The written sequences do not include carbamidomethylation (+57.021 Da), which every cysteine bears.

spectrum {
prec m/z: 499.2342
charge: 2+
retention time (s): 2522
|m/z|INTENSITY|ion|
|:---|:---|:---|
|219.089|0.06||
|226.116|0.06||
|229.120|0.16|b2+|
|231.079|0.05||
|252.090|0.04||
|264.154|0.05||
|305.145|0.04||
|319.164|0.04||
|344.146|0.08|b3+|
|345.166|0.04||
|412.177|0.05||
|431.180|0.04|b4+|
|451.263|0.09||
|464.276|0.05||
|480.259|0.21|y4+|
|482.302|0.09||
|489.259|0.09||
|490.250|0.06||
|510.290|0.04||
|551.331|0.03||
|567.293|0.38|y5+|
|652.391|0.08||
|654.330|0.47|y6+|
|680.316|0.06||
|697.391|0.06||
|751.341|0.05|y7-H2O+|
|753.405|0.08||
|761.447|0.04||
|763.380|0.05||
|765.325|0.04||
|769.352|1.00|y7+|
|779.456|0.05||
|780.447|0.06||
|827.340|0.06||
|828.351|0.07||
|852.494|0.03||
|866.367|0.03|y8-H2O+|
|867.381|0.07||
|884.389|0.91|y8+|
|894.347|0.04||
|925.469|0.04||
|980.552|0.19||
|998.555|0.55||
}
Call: LDDSSSAFR (99%)
Mods: none | Calculated monoisotopic mass: 996.4512 Da | Share of listed intensity explained: 58% | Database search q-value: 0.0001 | Precursor neutral mass: 996.454 Da | Order taken from the database: S6-R9

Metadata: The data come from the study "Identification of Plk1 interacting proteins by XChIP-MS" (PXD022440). The sample was obtained from Xenopus laevis. The study asks which chromatin-bound and nuclear proteins interact with Polo-like kinase 1 during unperturbed DNA replication in Xenopus egg extracts. Sperm nuclei replicated in extract for 15 or 60 minutes were cross-linked, their chromatin was sheared, and it was immunoprecipitated with anti-Plk1 or pre-immune control serum before shotgun proteomics. Sample details: material: chromatin immunoprecipitate from sperm nuclei replicated in egg extract; extract: formaldehyde cross-linked chromatin immunoprecipitation, in-gel tryptic digest. Protease for the digest: trypsin. Measured on TripleTOF 4600.